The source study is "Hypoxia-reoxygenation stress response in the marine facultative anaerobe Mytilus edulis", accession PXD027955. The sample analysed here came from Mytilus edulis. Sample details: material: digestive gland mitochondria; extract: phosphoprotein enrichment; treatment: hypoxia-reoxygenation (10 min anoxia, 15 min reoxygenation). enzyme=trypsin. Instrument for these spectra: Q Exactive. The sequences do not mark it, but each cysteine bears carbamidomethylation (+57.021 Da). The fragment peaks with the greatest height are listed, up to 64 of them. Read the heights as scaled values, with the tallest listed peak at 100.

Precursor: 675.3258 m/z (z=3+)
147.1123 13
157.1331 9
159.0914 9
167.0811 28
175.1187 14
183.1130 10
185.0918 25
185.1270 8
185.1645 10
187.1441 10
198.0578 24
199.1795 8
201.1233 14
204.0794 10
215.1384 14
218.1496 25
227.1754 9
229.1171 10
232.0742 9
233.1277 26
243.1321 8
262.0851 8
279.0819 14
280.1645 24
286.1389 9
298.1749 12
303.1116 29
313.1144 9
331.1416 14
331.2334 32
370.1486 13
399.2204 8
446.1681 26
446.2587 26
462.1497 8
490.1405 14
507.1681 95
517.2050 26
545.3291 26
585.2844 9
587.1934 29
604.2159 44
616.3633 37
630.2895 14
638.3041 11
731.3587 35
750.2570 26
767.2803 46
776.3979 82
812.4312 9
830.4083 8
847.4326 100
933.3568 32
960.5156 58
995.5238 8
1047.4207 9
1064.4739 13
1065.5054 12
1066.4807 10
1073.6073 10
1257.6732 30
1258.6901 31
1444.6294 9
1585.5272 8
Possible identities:
#1 M[Oxidation]MNNPYPSILACAVDIAK (prob. 65%)
#2 MM[Oxidation]NNPYPSILACAVDIAK (prob. 35%)
The peaks do not settle the modification site.
Protein match: Protein HID1,Mitochondrial dicarboxylate carrier,Mitochondrial dicarboxylate transporter (MEDL_43904, A0A8S3TBQ1) | Organism: Mytilus edulis | Neutral mass: 2022.956 Da
Marked peaks, taking the likeliest candidate:
ion	m/z
y1	147.1123
int LA-CO	157.1331
int PS-H2O	167.0811
int PS	185.0918
int LA	185.1270
int IL-CO	199.1795
y2-NH3	201.1233
int AC-CO	204.0794
y2	218.1496
int IL	227.1754
int DI	229.1171
int AC	232.0742
b2	279.0819
int PSI-H2O	280.1645
int AVD	286.1389
int PSI	298.1749
int ACA	303.1116
int CAV	331.1416
y3	331.2334
int AVDI	399.2204
int CAVD	446.1681
y4	446.2587
b4-NH3	490.1405
b4	507.1681
y5	545.3291
b5-NH3	587.1934
b5	604.2159
y6	616.3633
b6-NH3	750.2570
b6	767.2803
y7	776.3979
y8-NH3	830.4083
y8	847.4326
b8-H2O	933.3568
y9	960.5156
b9-NH3	1047.4207
y10	1073.6073
y12	1257.6732